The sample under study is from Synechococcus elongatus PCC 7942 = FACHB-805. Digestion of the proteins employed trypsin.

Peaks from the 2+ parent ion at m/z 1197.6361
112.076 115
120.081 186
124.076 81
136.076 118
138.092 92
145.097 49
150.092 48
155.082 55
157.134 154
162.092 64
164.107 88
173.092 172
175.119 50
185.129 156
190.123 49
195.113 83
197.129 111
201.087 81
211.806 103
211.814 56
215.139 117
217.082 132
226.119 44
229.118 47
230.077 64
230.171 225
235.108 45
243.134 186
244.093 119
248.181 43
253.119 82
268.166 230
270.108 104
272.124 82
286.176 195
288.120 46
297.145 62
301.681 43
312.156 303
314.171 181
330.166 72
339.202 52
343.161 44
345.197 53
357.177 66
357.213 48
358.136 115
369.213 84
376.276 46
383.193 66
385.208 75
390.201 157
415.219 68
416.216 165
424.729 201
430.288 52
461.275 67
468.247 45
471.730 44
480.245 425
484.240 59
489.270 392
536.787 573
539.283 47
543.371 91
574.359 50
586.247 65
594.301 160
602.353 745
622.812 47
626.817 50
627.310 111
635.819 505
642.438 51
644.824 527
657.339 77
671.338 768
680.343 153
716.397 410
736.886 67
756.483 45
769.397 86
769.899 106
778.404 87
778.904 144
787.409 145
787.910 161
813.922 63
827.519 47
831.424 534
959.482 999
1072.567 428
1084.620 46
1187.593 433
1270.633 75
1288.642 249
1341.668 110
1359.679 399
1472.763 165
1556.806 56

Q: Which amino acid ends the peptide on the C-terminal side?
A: Serine, symbol S.

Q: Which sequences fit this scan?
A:
* [TMT6plex]-C[Carbamidomethyl]VINDQLDTAITALEAAIFS [0.90]

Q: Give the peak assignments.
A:
* 120.081 = imm. F
* 230.171 = intact tag
* 235.108 = y2-H2O+
* 253.119 = y2+
* 268.166 = int. TAI-H2O
* 270.108 = int. DTA-H2O
* 272.124 = int. EAA
* 286.176 = int. TAI
* 288.120 = int. DTA
* 312.156 = int. LDT-H2O
* 314.171 = int. ALE
* 330.166 = int. LDT
* 343.161 = int. IND
* 357.177 = int. DQL
* 357.213 = int. AITA
* 358.136 = int. NDQ
* 385.208 = int. ALEA
* 390.201 = b1+
* 415.219 = int. TALE
* 461.275 = a2+
* 489.270 = b2+
* 574.359 = a3+
* 602.353 = b3+
* 716.397 = b4+
* 831.424 = b5+
* 959.482 = b6+
* 1072.567 = b7+
* 1187.593 = b8+
* 1270.633 = b9-H2O+
* 1288.642 = b9+
* 1341.668 = b10-H2O+
* 1359.679 = b10+
* 1472.763 = b11+

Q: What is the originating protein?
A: Guanylate kinase (gmk, Q8KPQ7), residues 164 to 183 (shared; other genes: 1).

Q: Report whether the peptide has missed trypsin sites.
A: None present.